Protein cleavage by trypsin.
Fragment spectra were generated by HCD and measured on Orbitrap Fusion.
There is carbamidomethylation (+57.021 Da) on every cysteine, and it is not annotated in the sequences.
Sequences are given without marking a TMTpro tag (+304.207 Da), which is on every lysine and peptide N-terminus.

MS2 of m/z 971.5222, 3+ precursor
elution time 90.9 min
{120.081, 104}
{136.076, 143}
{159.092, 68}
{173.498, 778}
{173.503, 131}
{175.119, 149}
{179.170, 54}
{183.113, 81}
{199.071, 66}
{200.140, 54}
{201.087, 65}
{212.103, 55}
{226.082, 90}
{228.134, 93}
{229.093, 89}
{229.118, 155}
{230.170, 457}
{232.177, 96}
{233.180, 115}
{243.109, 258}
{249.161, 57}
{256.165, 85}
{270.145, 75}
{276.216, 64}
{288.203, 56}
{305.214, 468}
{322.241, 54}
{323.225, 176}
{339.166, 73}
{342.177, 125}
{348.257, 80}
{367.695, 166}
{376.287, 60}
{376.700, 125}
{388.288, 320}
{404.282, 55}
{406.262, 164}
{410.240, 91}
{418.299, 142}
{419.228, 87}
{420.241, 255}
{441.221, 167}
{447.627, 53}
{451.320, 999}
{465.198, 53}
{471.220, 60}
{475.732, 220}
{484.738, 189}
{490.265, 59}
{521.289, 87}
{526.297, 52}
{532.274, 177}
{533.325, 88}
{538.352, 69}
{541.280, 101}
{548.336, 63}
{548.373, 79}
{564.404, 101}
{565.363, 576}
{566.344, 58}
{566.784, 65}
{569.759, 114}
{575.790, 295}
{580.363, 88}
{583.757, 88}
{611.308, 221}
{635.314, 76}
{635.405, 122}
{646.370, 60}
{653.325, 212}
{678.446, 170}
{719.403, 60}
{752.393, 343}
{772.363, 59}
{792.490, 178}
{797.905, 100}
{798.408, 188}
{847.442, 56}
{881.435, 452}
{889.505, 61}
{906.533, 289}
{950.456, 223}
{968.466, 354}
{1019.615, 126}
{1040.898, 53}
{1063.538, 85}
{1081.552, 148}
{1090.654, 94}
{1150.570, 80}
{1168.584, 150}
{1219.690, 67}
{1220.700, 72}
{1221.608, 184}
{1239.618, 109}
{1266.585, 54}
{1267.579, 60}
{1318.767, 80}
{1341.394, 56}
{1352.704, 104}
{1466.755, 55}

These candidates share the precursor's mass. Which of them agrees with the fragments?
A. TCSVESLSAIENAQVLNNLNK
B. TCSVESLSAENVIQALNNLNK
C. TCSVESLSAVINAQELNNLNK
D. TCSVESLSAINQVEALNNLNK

D
Matching the b and y ions to the spectrum gives 15 for A, 15 for B, 14 for C and 19 for D.

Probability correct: 0.99
Fragment ions: {"whole tag": 305.214, "internal-NQV": 342.177, "b1": 406.262, "y1": 451.320, "internal-NQVE": 471.220, "y2-NH3": 548.336, "y2": 565.363, "b3-H2O": 635.314, "b3": 653.325, "y3": 678.446, "b4": 752.393, "y4": 792.490, "b5": 881.435, "y5-NH3": 889.505, "y5": 906.533, "b6-H2O": 950.456, "b6": 968.466, "y6": 1019.615, "b7-H2O": 1063.538, "b7": 1081.552, "y7": 1090.654, "b8-H2O": 1150.570, "b8": 1168.584, "y8": 1219.690, "y8 isotope": 1220.700, "b9-H2O": 1221.608, "b9": 1239.618, "y9": 1318.767, "b10": 1352.704, "b11": 1466.755}